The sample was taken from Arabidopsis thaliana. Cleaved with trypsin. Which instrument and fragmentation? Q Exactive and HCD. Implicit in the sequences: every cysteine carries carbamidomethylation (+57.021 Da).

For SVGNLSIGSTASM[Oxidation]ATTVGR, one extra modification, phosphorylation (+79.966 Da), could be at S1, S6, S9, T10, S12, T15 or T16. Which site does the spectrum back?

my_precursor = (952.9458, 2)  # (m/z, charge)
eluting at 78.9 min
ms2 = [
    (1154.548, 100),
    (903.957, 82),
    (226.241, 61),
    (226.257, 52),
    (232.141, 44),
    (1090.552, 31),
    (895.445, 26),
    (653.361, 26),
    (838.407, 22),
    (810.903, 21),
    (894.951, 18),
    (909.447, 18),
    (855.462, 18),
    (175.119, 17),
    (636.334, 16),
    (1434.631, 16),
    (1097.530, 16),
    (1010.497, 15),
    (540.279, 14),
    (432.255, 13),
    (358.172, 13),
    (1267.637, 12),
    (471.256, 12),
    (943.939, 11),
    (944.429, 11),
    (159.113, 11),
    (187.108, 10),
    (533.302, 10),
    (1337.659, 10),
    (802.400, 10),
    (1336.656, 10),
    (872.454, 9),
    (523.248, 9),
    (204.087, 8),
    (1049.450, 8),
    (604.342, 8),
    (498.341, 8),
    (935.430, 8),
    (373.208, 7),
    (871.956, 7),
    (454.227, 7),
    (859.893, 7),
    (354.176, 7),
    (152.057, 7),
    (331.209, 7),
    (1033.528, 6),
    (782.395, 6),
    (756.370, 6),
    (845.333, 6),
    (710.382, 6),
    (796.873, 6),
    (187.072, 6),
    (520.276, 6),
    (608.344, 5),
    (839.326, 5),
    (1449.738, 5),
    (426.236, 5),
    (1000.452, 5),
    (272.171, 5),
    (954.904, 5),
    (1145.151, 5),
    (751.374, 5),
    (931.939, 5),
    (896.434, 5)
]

Assigned site S6: SVGNLS[Phospho]IGSTASM[Oxidation]ATTVGR. Supporting ion data: y(11) at 1097.530, y(12) at 1154.548 and y(13) at 1267.637. Fit: S6, not S9. Modification at S6 explains y(10) at 1010.497, y(11) at 1097.530 and y(12) at 1154.548; modification at T10 does not. The signal assigned to b(4) at 358.172, b(5) at 471.256 and y(14) at 1434.631 is compatible with S6 and not with S1.

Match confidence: secure
Peak annotations:
- 159.113: a(2)
- 175.119: y(1)
- 187.108: b(2)
- 232.141: y(2)
- 331.209: y(3)
- 358.172: b(4)
- 373.208: int ATTV
- 432.255: y(4)
- 454.227: b(5)-NH3
- 471.256: b(5)
- 533.302: y(5)
- 540.279: b(6)-H3PO4
- 604.342: y(6)
- 653.361: b(7)-H3PO4
- 710.382: b(8)-H3PO4
- 751.374: y(7)
- 782.395: y(16)-H3PO4²⁺
- 810.903: y(17)-H3PO4²⁺
- 838.407: y(8)
- 859.893: y(17)²⁺
- 903.957: parent-H3PO4²⁺
- 909.447: y(9)
- 943.939: parent-H2O²⁺
- 944.429: parent-NH3²⁺
- 1010.497: y(10)
- 1033.528: y(11)-CH4SO
- 1090.552: y(12)-CH4SO
- 1097.530: y(11)
- 1154.548: y(12)
- 1267.637: y(13)
- 1336.656: y(14)-H3PO4
- 1337.659: y(14)-H3PO4 iso1
- 1434.631: y(14)
- 1449.738: y(15)-H3PO4